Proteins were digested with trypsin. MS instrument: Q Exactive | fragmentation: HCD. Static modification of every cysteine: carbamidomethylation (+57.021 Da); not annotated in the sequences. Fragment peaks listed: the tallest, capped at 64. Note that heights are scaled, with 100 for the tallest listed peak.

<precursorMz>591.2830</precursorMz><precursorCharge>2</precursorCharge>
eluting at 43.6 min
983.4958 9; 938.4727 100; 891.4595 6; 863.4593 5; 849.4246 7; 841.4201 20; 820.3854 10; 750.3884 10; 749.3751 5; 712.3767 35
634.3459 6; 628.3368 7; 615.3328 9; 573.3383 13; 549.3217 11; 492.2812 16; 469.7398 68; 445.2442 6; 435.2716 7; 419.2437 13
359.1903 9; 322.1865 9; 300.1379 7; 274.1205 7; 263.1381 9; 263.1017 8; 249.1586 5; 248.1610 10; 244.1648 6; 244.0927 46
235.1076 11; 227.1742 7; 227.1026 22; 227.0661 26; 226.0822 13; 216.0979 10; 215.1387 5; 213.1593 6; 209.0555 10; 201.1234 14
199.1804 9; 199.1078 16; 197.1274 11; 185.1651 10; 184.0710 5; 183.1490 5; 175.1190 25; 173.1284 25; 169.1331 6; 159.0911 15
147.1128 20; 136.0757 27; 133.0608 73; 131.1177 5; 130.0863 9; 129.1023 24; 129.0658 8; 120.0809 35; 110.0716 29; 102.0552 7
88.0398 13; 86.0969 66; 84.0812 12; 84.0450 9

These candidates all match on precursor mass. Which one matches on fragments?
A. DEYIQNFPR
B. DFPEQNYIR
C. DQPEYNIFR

C fits best. Matching b and y ions: 2 for A, 2 for B and 8 for C.

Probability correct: 0.99
Annotated peaks:
* 84.0450 = imm(E-H2O)
* 86.0969 = imm(L/I)
* 88.0398 = a1
* 102.0552 = imm(E)
* 120.0809 = imm(F)
* 136.0757 = imm(Y)
* 175.1190 = y1
* 199.1078 = int(PE-CO)
* 216.0979 = a2
* 226.0822 = b2-H2O
* 227.0661 = b2-NH3
* 227.1026 = int(PE)
* 244.0927 = b2
* 322.1865 = y2
* 435.2716 = y3
* 469.7398 = y7²⁺
* 712.3767 = y5
* 841.4201 = y6
* 938.4727 = y7